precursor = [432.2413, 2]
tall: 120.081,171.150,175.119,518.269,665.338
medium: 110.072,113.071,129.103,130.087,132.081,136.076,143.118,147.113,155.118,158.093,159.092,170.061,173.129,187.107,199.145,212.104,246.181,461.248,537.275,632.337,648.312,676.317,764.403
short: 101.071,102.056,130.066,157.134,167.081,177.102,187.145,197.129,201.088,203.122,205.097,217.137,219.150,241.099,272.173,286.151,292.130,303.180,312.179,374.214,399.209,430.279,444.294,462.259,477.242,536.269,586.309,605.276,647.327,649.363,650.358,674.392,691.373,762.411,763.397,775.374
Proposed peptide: VVFGSAQR
Confidence: almost certain, 99%
Other candidates: -
Molecular formula: C38H62N12O11 | Precursor mass error: +2.3 ppm | Explained intensity: 57% | Cleavages seen: 7 of 7 | Observed mass: 862.468 Da
Marked peaks:
175.119: y(1)
303.180: y(2)
374.214: y(3)
461.248: y(4)
518.269: y(5)
665.338: y(6)
764.403: y(7)
199.145: b(2)
158.093: y(1)-NH3
286.151: y(2)-NH3
647.327: y(6)-H2O
648.312: y(6)-NH3
171.150: a(2)
177.102: internal FG-CO
205.097: internal FG
292.130: internal FGS
101.071: Imm-Q
120.081: Imm-F

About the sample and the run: Enzyme used for proteolysis: trypsin. The mass spectrometer used for acquisition was Q Exactive.